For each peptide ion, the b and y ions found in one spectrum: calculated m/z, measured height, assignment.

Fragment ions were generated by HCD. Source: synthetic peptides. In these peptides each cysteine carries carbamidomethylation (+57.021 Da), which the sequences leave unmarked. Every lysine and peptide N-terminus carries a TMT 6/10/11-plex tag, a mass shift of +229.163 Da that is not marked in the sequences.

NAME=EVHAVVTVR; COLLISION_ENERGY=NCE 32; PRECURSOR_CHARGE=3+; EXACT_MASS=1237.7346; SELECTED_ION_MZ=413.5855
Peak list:
picco 175.1190: 22.0 = y1
picco 274.1874: 4.0 = y2
picco 298.1737: 90.0 = b3^2+
picco 333.6923: 27.0 = b4^2+
picco 359.2128: 43.0 = b1
picco 375.2350: 18.0 = y3
picco 383.2265: 6.0 = b5^2+
picco 391.2376: 5.0 = y7^2+
picco 432.7607: 1.0 = b6^2+
picco 458.2812: 100.0 = b2
picco 474.3035: 58.0 = y4
picco 573.3719: 51.0 = y5
picco 595.3401: 24.0 = b3
picco 644.4090: 55.0 = y6
picco 666.3773: 9.0 = b4
picco 765.4457: 2.0 = b5
picco 781.4679: 3.0 = y7

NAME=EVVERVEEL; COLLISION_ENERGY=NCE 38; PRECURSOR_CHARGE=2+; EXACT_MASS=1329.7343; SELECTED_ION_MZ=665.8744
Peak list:
picco 132.1019: 18.8 = y1
picco 261.1445: 6.2 = y2
picco 359.2128: 81.2 = b1
picco 421.7503: 81.2 = b5^2+
picco 458.2812: 62.5 = b2
picco 471.2845: 12.5 = b6^2+
picco 535.8058: 93.8 = b7^2+
picco 557.3496: 93.8 = b3
picco 600.3271: 100.0 = b8^2+
picco 645.3566: 50.0 = y5
picco 686.3922: 56.2 = b4
picco 774.3992: 12.5 = y6
picco 873.4677: 25.0 = y7
picco 972.5360: 56.2 = y8

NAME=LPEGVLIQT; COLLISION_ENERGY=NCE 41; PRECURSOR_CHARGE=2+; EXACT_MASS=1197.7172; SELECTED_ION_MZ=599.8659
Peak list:
picco 120.0655: 6.0 = y1
picco 248.1241: 5.0 = y2
picco 343.2543: 50.0 = b1
picco 440.3070: 1.0 = b2
picco 569.3496: 11.0 = b3
picco 626.3711: 72.0 = b4
picco 725.4395: 100.0 = b5
picco 838.5236: 42.0 = b6
picco 951.6076: 2.0 = b7

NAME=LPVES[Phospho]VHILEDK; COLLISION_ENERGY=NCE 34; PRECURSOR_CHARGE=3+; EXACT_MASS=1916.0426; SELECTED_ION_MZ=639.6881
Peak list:
picco 343.2543: 26.0 = b1
picco 376.2757: 40.0 = y1
picco 491.3027: 29.0 = y2
picco 492.2898: 25.0 = y6^2+
picco 536.2755: 21.0 = b7^2+
picco 539.3754: 7.0 = b3
picco 541.8240: 3.0 = y7^2+
picco 592.8175: 5.0 = b8^2+
picco 620.3453: 62.0 = y3
picco 668.4180: 6.0 = b4
picco 713.8809: 3.0 = b10^2+
picco 733.4293: 100.0 = y4
picco 846.5134: 39.0 = y5
picco 983.5723: 4.0 = y6

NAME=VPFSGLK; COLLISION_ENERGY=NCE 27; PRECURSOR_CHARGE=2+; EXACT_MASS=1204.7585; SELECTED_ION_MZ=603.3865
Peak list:
picco 329.2386: 100.0 = b1
picco 376.2757: 5.0 = y1
picco 439.2709: 11.0 = y6^2+
picco 546.3813: 3.0 = y3
picco 573.3598: 2.0 = b3
picco 633.4133: 4.0 = y4
picco 660.3918: 1.0 = b4
picco 780.4817: 2.0 = y5
picco 830.4974: 2.0 = b6
picco 877.5345: 77.0 = y6

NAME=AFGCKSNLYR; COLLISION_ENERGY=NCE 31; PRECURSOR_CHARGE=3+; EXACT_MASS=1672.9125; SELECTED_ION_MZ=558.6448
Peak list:
picco 175.1190: 87.0 = y1
picco 301.2073: 18.0 = b1
picco 338.1823: 5.0 = y2
picco 448.2757: 7.0 = b2
picco 451.2664: 3.0 = y3
picco 505.3032: 13.0 = y6^2+
picco 511.7965: 27.0 = b5^2+
picco 555.3125: 15.0 = b6^2+
picco 565.3093: 3.0 = y4
picco 585.3185: 4.0 = y7^2+
picco 612.3340: 88.0 = b7^2+
picco 613.8293: 19.0 = y8^2+
picco 652.3413: 7.0 = y5
picco 665.3278: 2.0 = b4
picco 668.8760: 100.0 = b8^2+
picco 687.3635: 42.0 = y9^2+
picco 750.4077: 100.0 = b9^2+